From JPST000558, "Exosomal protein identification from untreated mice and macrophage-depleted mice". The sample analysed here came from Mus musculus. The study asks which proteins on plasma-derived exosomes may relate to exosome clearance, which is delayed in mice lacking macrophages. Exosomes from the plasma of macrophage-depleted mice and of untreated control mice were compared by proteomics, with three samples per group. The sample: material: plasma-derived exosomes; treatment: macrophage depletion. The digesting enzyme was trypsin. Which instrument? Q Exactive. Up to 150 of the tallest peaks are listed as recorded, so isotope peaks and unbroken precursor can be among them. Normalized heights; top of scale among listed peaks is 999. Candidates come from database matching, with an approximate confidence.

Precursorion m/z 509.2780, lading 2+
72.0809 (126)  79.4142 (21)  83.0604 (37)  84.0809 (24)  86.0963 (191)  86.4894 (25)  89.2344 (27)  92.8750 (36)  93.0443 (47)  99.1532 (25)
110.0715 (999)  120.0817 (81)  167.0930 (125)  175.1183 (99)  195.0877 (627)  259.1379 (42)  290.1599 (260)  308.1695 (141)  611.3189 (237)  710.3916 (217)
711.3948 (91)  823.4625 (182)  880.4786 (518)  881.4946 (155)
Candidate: HGLVTFSTR
Probability correct: 0.99
Chemical formula: C45H72N14O13
Monoisotopic mass: 1016.5403 Da
Precursor mass error: +1.1 ppm
Explained intensity: 91%
Backbone bonds with an ion: 5 of 8
Precursor neutral mass: 1016.541 Da
Labelled peaks: 175.1183 is y1 +R | 611.3189 is y5 | 710.3916 is y6 +V | 823.4625 is y7 +L | 880.4786 is y8 +G | 195.0877 is b2 +HG | 308.1695 is b3 +L | 259.1379 is y2-NH3 | 290.1599 is b3-H2O | 167.0930 is a2 | 72.0809 is immonium V | 86.0963 is immonium L/I | 110.0715 is immonium H | 120.0817 is immonium F | 711.3948 is y6 M+1